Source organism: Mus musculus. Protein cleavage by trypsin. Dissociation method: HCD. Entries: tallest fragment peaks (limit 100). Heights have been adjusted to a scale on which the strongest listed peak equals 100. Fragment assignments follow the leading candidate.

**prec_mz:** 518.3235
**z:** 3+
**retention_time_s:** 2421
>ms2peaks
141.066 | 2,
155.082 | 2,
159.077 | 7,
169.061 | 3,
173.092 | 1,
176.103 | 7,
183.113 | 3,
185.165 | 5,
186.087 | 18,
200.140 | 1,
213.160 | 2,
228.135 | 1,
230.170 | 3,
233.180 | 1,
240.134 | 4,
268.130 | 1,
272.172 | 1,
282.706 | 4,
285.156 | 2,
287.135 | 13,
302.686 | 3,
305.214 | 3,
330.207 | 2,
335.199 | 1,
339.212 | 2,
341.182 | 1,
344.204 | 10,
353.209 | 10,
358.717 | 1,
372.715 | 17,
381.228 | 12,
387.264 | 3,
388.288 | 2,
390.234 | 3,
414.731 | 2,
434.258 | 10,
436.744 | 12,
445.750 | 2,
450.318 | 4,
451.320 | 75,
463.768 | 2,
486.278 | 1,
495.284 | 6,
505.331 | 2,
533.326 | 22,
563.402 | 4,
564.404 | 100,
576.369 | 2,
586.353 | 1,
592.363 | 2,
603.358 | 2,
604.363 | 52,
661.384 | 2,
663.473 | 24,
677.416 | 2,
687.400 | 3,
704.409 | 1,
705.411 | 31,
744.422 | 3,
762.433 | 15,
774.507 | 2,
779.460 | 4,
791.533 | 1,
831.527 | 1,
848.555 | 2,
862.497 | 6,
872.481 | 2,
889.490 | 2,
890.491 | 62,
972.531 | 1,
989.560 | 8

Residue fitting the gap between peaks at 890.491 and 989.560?
The difference is 99.069, which corresponds to valine (V), residue mass 99.068.

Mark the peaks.
internal TG-H2O = 141.066, internal AT-H2O = 155.082, internal TG = 159.077, internal AT = 173.092, internal VL-CO = 185.165, internal GQ = 186.087, internal QV-CO = 200.140, internal VL = 213.160, internal QV = 228.135, y2++ = 282.706, internal GQV = 285.156, internal TGQ = 287.135, whole tag = 305.214, b1 = 434.258, y1 = 451.320, a2 = 505.331, b2 = 533.326, y2 = 564.404, a3 = 576.369, b3-H2O = 586.353, b3 = 604.363, y3 = 663.473, a4 = 677.416, b4-H2O = 687.400, b4 = 705.411, b5-H2O = 744.422, b5 = 762.433, y4-NH3 = 774.507, y4 = 791.533, y5-NH3 = 831.527, y5 = 848.555, a6 = 862.497, b6-H2O = 872.481, b6 = 890.491, b7-NH3 = 972.531, b7 = 989.560

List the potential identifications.
1. [TMTpro]-EVATGQVLK[TMTpro] (near certain)

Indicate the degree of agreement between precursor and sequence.
Compared with the calculated m/z (518.3233), the error amounts to +0.3 ppm.